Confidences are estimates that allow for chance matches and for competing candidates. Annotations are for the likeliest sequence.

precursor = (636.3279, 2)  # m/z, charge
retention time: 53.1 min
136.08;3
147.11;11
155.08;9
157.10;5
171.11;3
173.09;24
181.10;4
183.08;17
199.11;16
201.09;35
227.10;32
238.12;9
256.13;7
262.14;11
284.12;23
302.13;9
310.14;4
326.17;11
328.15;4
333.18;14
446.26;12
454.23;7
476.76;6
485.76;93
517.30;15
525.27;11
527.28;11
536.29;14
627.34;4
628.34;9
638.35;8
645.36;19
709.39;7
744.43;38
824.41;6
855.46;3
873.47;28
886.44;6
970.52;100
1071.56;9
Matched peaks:
y1 +K: 147.11
y2 +D: 262.14
y3 +A: 333.18
y4 +L: 446.26
y5 +A: 517.30
y6 +Q: 645.36
y7 +V: 744.43
y8 +E: 873.47
y9 +P: 970.52
y9++: 485.76
y10 +T: 1071.56
y10++: 536.29
b2 +EA: 201.09
b3 +T: 302.13
y6-NH3: 628.34
y8-H2O: 855.46
y9-H2O++: 476.76
y10-H2O++: 527.28
b2-H2O: 183.08
b3-H2O: 284.12
a2: 173.09
TP-CO internal: 171.11
TP-H2O internal: 181.10
TP internal: 199.11
PE internal: 227.10
TPE-H2O internal: 310.14
PEV internal: 326.17
TPE internal: 328.15
PEVQ internal: 454.23
PEVQA internal: 525.27
PEVQAL internal: 638.35
Interpretation: EATPEVQALADK (99%)
Error: +0.6 ppm
Explained intensity: 91%
Bond coverage: 10 of 11
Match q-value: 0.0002

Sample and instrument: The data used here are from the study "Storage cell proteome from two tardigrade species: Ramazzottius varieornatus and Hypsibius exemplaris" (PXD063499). The study covers Ramazzottius varieornatus and Hypsibius exemplaris. Protein digestion was performed with trypsin. Fragmentation: HCD; instrument: Orbitrap Exploris 480.